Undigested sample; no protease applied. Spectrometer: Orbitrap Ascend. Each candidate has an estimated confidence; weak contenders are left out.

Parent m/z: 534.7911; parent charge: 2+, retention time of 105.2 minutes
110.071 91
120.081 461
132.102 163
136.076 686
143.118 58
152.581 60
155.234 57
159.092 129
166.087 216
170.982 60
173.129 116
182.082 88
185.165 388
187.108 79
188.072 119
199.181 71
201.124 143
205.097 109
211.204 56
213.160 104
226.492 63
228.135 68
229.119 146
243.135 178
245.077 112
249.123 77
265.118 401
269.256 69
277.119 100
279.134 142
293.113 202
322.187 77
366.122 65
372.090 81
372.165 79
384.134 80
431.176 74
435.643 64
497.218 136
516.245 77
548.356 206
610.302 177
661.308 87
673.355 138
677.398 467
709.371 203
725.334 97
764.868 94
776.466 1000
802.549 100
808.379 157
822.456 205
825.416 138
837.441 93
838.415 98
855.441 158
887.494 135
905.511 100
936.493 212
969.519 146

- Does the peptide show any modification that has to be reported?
  No modifications to list.

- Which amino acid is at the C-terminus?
  Phenylalanine, i.e. F.

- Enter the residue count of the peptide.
  Peptide length = 8 residues.

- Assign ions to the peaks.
  166.09: y1 +F, 322.19: y2 +R, 548.36: y4 +LL, 677.40: y5 +E, 776.47: y6 +V, 905.51: y7 +E, 293.11: b2 +YE, 887.49: y7-H2O, 265.12: a2, 201.12: EV-CO internal, 229.12: EV internal, 243.14: EL internal, 120.08: imm. F, 136.08: imm. Y

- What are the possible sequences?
  YEVELLRF
Match confidence: firm
Also possible: n/a

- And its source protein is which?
  Nucleolar transcription factor 1 (UBTF, P17480), residues 354 to 361.